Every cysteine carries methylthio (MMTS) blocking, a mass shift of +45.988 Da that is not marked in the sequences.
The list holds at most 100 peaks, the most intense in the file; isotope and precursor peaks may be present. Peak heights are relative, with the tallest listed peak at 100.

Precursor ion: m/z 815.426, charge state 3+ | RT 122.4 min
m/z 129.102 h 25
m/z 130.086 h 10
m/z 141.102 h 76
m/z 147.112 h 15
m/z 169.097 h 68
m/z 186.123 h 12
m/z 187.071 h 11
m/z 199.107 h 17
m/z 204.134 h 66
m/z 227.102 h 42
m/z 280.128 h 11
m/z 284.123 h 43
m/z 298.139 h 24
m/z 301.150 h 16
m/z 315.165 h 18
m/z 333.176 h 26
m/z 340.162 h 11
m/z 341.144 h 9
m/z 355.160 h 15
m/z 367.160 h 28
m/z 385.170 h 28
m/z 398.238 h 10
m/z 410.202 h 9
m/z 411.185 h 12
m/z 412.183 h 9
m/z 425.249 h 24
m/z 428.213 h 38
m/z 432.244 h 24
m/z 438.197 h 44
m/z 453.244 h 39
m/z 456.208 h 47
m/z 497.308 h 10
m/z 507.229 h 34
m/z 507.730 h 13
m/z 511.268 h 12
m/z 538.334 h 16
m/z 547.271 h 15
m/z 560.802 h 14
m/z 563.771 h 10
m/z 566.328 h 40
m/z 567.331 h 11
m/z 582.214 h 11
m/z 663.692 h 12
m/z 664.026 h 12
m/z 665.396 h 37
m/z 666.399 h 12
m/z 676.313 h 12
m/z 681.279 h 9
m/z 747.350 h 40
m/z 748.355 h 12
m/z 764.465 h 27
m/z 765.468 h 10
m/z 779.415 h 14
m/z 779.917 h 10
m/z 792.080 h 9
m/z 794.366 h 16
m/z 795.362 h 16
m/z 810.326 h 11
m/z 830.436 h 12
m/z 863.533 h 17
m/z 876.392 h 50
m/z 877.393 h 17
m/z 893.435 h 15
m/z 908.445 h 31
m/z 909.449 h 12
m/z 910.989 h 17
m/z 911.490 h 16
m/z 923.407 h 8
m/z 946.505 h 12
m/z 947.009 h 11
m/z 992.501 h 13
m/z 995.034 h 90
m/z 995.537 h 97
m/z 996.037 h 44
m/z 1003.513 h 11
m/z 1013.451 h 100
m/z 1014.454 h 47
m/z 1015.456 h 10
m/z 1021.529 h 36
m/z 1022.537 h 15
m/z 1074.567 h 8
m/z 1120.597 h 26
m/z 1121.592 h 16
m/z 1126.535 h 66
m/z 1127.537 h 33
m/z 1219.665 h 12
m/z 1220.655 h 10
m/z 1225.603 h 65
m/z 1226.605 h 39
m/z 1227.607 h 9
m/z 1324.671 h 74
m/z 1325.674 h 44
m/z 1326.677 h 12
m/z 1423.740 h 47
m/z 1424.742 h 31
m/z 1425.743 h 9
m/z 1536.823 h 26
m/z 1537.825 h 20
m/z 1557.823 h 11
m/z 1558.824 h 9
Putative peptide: APEGTPAGGGLLVVVIHEAEDVEGK
Match probability: 98%
Alternatives: -
Mods: none; Elemental formula: C107H174N28O37; Theoretical neutral mass: 2443.2595 Da; Explained intensity: 79%; Bond coverage: 20 of 24; Stretches of unproven order: A1-P2, G8-L11
Ions assigned: 147.112 is y1, 204.134 is y2, 333.176 is y3, 432.244 is y4, 547.271 is y5, 676.313 is y6, 747.350 is y7, 876.392 is y8, 1013.451 is y9, 507.229 is y9++, 1126.535 is y10, 563.771 is y10++, 1225.603 is y11, 1324.671 is y12, 1423.740 is y13, 1536.823 is y14, 910.989 is y18++, 946.505 is y19++, 995.034 is y20++, 169.097 is b2, 298.139 is b3, 355.160 is b4, 456.208 is b5, 908.445 is b11, 1021.529 is b12, 1120.597 is b13, 1219.665 is b14, 129.102 is y1-H2O, 130.086 is y1-NH3, 186.123 is y2-H2O, 315.165 is y3-H2O, 280.128 is b3-H2O, 438.197 is b5-H2O, 1003.513 is b12-H2O, 141.102 is a2, 428.213 is a5, 187.071 is internal EG, 199.107 is internal TP, 227.102 is internal PE, 284.123 is internal PEG, 340.162 is internal PAGGG, 385.170 is internal PEGT, 453.244 is internal PAGGGL, 507.730 is y9++ 13C, 748.355 is y7 13C, 877.393 is y8 13C, 909.449 is b11 13C, 911.490 is y18++ 13C, 947.009 is y19++ 13C, 995.537 is y20++ 13C, 996.037 is y20++ 13C2, 1014.454 is y9 13C, 1015.456 is y9 13C2, 1022.537 is b12 13C, 1121.592 is b13 13C, 1127.537 is y10 13C, 1226.605 is y11 13C, 1227.607 is y11 13C2, 1325.674 is y12 13C, 1326.677 is y12 13C2, 1424.742 is y13 13C, 1425.743 is y13 13C2, 1537.825 is y14 13C

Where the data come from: organism=Marchantia polymorpha. Digestion: trypsin. The instrument in this experiment was Orbitrap Exploris 480; ions were fragmented by HCD.